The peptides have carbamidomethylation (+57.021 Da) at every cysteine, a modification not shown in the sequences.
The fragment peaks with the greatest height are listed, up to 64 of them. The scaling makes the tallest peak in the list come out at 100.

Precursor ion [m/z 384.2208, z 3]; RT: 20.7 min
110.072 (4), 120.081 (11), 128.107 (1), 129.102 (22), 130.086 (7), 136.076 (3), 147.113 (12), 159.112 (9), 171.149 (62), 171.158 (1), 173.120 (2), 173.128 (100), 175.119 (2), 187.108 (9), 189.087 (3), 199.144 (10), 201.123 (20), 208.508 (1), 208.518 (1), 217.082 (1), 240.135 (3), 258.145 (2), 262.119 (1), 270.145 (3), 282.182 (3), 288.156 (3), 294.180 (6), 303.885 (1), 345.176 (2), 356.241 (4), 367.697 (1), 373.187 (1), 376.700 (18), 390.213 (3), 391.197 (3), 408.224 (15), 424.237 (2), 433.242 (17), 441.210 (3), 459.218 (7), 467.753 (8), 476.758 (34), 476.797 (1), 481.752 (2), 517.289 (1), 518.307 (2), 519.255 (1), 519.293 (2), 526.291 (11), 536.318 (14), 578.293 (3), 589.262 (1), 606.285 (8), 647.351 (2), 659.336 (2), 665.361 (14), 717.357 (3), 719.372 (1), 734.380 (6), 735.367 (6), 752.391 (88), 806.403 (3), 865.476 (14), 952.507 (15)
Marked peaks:
147.113,y1
294.180,y2
408.224,y3
536.318,y4
665.361,y5
752.391,y6
376.700,y6++
865.476,y7
433.242,y7++
952.507,y8
476.758,y8++
526.291,y9++
199.144,b2
129.102,y1-H2O
130.086,y1-NH3
390.213,y3-H2O
391.197,y3-NH3
518.307,y4-H2O
519.293,y4-NH3
647.351,y5-H2O
734.380,y6-H2O
735.367,y6-NH3
367.697,y6-H2O++
424.237,y7-H2O++
467.753,y8-H2O++
517.289,y9-H2O++
171.149,a2
159.112,internal VS-CO
173.128,internal SL-CO
187.108,internal VS
189.087,internal SE-CO
201.123,internal SL
217.082,internal SE
240.135,internal EK-H2O
258.145,internal EK
262.119,internal NF
270.145,internal SLS-H2O
288.156,internal SLS
345.176,internal SEK
459.218,internal SEKN
519.255,internal EKNF
120.081,Imm-F
Hits:
1. VVSLSEKNFK | 99%
Modified residues: none; Chemical formula: C52H87N13O16; Calculated monoisotopic mass: 1149.6394 Da; Mass error: +1.0 ppm; Backbone bonds with an ion: 9 of 9; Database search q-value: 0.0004; Protein: Calsequestrin-2 (CASQ2, O14958); Location: 34-43; Species: Homo sapiens

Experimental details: The sample comes from Homo sapiens. Sample conditions: material: right atrium biopsy; clinical group: mitral valve regurgitation; fraction: 6. The peptides result from digestion with trypsin. Acquired on Q Exactive with HCD.